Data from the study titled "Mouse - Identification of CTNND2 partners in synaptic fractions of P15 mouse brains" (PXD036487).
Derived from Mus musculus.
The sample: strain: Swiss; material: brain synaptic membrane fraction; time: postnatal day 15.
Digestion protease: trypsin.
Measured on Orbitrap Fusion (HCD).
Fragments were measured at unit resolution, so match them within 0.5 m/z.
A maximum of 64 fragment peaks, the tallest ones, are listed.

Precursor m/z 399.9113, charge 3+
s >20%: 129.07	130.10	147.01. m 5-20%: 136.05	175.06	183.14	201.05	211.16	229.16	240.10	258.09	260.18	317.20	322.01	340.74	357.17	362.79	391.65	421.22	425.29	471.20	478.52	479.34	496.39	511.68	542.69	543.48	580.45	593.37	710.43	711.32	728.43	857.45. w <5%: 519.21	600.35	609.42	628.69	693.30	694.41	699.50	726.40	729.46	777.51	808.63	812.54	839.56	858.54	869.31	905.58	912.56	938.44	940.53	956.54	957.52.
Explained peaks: 129.07: y1-18, 147.01: y1, 260.18: y2, 357.17: y3, 421.22: b7^2+, 471.20: y4, 542.69: y9^2+, 728.43: y6, 729.46: y6 iso1, 857.45: y7, 858.54: y7 iso1, 938.44: b8, 956.54: y8
Match: IKVEEKNPLK, probability 0.99
Mods: none; Elemental formula: C54H96N14O16; Theoretical neutral mass: 1196.7129 Da; Error: -0.7 ppm; Explained intensity: 41%; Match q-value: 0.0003; Observed mass: 1196.712 Da